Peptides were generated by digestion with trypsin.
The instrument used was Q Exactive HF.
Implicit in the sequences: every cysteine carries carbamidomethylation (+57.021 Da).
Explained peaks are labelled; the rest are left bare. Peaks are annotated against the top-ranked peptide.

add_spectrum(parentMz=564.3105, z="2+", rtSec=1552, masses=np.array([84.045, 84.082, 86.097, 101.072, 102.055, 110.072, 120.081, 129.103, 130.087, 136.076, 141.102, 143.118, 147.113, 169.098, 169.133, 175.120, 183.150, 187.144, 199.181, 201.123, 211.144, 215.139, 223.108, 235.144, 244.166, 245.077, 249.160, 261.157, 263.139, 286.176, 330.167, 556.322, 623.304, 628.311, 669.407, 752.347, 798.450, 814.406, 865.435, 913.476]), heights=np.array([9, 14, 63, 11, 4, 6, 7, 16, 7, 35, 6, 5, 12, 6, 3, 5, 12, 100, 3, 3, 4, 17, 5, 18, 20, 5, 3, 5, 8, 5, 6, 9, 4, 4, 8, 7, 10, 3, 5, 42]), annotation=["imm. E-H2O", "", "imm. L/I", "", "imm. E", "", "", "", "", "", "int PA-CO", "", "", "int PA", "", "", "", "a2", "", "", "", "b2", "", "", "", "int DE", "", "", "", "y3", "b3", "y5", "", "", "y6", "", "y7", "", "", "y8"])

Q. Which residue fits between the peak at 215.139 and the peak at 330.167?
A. The distance between the peaks is 115.028, which fits the residue mass of aspartate (D), 115.027.

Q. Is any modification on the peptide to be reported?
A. No modification to report.

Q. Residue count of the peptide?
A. Its length is 10 residues.

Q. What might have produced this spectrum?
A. TIDEINRPAV [secure, 99%]

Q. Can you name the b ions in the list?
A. b2 and b3.